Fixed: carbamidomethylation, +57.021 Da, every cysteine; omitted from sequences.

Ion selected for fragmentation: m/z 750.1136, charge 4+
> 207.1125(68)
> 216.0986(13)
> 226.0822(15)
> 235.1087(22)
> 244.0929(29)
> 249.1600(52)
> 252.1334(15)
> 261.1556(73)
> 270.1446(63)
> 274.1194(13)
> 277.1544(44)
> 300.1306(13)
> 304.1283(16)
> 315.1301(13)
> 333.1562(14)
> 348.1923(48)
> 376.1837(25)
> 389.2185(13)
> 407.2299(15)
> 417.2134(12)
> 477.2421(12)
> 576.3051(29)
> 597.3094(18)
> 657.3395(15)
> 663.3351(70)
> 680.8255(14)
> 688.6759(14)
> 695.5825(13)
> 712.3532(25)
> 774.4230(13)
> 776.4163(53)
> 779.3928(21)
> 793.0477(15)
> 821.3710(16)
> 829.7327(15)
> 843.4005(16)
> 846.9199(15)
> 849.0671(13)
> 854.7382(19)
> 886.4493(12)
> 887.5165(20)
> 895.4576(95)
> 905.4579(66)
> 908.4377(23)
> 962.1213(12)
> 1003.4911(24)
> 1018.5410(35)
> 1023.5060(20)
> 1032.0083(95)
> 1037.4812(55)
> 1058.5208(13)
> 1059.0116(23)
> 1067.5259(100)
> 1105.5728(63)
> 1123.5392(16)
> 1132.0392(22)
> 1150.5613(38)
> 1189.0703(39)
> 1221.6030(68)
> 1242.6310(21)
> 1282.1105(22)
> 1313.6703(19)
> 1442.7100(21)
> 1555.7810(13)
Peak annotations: 261.1556 -> y2; 376.1837 -> y3; 576.3051 -> y5; 663.3351 -> y6; 776.4163 -> y7; 905.4579 -> y8; 1018.5410 -> y9; 1105.5728 -> y10; 1242.6310 -> y11; 1313.6703 -> y12; 657.3395 -> y12 2+; 1442.7100 -> y13; 1555.7810 -> y14; 895.4576 -> y16 2+; 597.3094 -> y16 3+; 1003.4911 -> y18 2+; 1032.0083 -> y19 2+; 1067.5259 -> y20 2+; 1132.0392 -> y21 2+; 1189.0703 -> y22 2+; 793.0477 -> y22 3+; 854.7382 -> y24 3+; 886.4493 -> y16-H2O 2+; 1023.5060 -> y19-NH3 2+; 1058.5208 -> y20-H2O 2+; 1059.0116 -> y20-NH3 2+; 1123.5392 -> y21-NH3 2+; 270.1446 -> b3-H2O; 417.2134 -> b4-H2O; 1037.4812 -> b20-H2O 2+; 207.1125 -> SF-CO internal; 216.0986 -> AGS internal; 226.0822 -> NE-H2O internal; 235.1087 -> SF internal; 244.0929 -> NE internal; 300.1306 -> GQN internal; 315.1301 -> NEA internal; 333.1562 -> FGQ internal; 477.2421 -> EPHI internal
Match: ISSFGQNEAGSEPHIEAHSLELSSLDNK picked at isotope +1
Estimated confidence: 0.90
Alternatives: none
Modifications: none
Formula: C127H198N36O48
From protein: AT-rich interactive domain-containing protein 4A (ARID4A, P29374)
Residues: 809-836
Taxon: Homo sapiens

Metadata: The specimen is from Homo sapiens. Recorded for this sample: strain: U2OS; treatment: untreated; time: 0 h; extract: His10-SUMO-2 conjugate purification (denaturing). The digestion used trypsin. MS/MS fragmentation: HCD.